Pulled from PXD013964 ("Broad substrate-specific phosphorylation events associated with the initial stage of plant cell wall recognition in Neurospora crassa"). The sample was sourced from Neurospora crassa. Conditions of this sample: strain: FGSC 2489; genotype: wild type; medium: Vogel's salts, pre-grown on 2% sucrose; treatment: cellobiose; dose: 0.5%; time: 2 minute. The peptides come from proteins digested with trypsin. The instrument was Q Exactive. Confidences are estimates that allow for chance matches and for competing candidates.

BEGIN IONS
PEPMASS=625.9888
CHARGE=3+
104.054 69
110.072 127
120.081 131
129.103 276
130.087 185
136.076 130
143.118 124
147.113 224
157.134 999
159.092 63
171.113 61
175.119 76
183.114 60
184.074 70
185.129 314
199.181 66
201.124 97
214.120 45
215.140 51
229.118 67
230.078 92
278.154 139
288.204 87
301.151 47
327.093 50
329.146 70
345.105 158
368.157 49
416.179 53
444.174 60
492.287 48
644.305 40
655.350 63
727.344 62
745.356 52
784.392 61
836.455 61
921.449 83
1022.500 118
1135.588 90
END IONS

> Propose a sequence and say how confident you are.
AILDDGGVITHEYTLMK
Match probability: 99%

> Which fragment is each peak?
Imm-M at 104.054; Imm-H at 110.072; y(1)-H2O+ at 129.103; y(1)-NH3+ at 130.087; Imm-Y at 136.076; y(1)+ at 147.113; a(2)+ at 157.134; b(2)+ at 185.129; int. LD-CO at 201.124; int. GGV at 214.120; int. IT at 215.140; int. LD at 229.118; int. DGG at 230.078; y(2)+ at 278.154; int. DGGV at 329.146; int. DDGG at 345.105; int. THE at 368.157; y(4)+ at 492.287; y(5)+ at 655.350; y(6)+ at 784.392; b(9)-H2O+ at 836.455; y(7)+ at 921.449; y(8)+ at 1022.500; y(9)+ at 1135.588

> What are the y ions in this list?
y1, y2, y4, y5, y6, y7, y8 and y9.

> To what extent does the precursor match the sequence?
The m/z should be 625.9889 in theory, so the error is -0.1 ppm.

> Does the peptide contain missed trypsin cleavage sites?
None were missed.

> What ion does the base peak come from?
What appears at m/z 157.134 is a(2)+, namely the first 2 residues (AI), charge 1+, minus CO.